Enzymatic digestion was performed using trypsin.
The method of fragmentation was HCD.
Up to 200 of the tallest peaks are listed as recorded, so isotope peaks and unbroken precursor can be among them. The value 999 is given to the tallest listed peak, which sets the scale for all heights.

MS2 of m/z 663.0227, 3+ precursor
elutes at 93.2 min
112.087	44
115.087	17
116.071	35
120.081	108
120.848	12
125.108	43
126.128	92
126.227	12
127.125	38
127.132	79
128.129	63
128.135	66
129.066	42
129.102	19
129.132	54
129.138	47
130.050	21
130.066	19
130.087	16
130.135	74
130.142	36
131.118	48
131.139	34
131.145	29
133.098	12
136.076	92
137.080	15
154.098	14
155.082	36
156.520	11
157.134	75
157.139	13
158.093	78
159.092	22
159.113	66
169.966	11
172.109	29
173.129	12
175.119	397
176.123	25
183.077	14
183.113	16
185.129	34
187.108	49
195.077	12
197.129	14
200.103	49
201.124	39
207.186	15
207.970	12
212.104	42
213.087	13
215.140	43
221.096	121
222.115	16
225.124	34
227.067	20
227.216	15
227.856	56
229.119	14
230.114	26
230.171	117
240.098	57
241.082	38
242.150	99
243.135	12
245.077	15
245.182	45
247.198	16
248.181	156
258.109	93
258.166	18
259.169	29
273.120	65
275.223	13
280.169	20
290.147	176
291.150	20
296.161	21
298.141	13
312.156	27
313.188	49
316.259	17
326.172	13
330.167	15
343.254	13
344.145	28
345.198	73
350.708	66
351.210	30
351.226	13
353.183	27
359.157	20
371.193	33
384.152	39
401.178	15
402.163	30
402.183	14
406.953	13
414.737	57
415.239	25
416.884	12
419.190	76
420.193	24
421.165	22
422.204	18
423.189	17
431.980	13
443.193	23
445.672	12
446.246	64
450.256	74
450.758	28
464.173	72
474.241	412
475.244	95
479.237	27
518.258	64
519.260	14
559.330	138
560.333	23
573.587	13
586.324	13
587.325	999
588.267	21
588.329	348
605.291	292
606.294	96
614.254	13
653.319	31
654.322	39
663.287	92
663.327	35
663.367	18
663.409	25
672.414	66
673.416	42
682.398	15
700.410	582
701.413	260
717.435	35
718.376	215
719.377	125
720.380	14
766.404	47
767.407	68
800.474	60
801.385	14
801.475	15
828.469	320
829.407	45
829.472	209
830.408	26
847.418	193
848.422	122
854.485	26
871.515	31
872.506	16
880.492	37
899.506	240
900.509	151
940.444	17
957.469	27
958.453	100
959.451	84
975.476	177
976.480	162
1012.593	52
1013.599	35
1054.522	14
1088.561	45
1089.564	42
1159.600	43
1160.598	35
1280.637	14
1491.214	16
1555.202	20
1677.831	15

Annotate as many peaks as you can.
175.119 [y1 +R], 290.147 [y2 +D], 419.190 [y3 +E], 518.258 [y4 +V], 605.291 [y5 +S], 718.376 [y6 +I], 847.418 [y7 +E], 975.476 [y8 +Q], 1088.561 [y9 +L], 1159.600 [y10 +A], 345.198 [b1 +(+229.16)-D], 474.241 [b2 +E], 587.325 [b3 +L], 700.410 [b4 +I], 828.469 [b5 +Q], 899.506 [b6 +A], 1012.593 [b7 +L], 158.093 [y1-NH3], 273.120 [y2-NH3], 401.178 [y3-H2O], 402.163 [y3-NH3], 588.267 [y5-NH3], 829.407 [y7-H2O], 957.469 [y8-H2O], 958.453 [y8-NH3], 479.237 [y8-H2O++], 682.398 [b4-H2O], 446.246 [a2], 559.330 [a3], 672.414 [a4], 800.474 [a5], 871.515 [a6], 157.134 [AL-CO internal], 159.113 [SV-CO internal], 172.109 [QA-CO internal], 173.129 [IS-CO internal], 183.113 [IS-H2O internal], 185.129 [AL internal], 187.108 [SV internal], 200.103 [QA internal], 201.124 [IS internal], 215.140 [EL-CO internal], 225.124 [EL-H2O internal], 227.067 [ED-H2O internal], 229.119 [VE internal], 230.114 [QE-CO internal], 240.098 [QE-H2O internal], 242.150 [IQ internal], 243.135 [EL internal], 245.077 [ED internal], 258.109 [QE internal], 312.156 [EIS-H2O internal], 313.188 [IQA internal], 330.167 [EIS internal], 344.145 [VED internal], 353.183 [LQE-H2O internal], 371.193 [LQE internal], 112.087 [imm R-NH3], 230.171 [intact tag], 126.128 [tag reporter], 127.125 [tag reporter], 127.132 [tag reporter], 128.129 [tag reporter], 128.135 [tag reporter], 129.132 [tag reporter], 129.138 [tag reporter], 130.135 [tag reporter], 130.142 [tag reporter], 131.139 [tag reporter], 131.145 [tag reporter], 176.123 [y1 iso1], 291.150 [y2 iso1], 420.193 [y3 iso1], 475.244 [b2 iso1], 519.260 [y4 iso1], 560.333 [a3 iso1], 588.329 [b3 iso1], 606.294 [y5 iso1], 673.416 [a4 iso1], 701.413 [b4 iso1], 719.377 [y6 iso1], 720.380 [y6 iso2], 801.475 [a5 iso1], 829.472 [b5 iso1], 830.408 [y7-H2O iso1], 848.422 [y7 iso1], 900.509 [b6 iso1], 959.451 [y8-NH3 iso1], 976.480 [y8 iso1], 1013.599 [b7 iso1], 1089.564 [y9 iso1], 1160.598 [y10 iso1]

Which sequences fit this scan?
(+229.16)-DELIQALQEISVEDR, very strong

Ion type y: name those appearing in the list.
y1, y2, y3, y4, y5, y6, y7, y8, y9 and y10.

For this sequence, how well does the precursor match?
The expected m/z is 663.0230, making the error -0.5 ppm.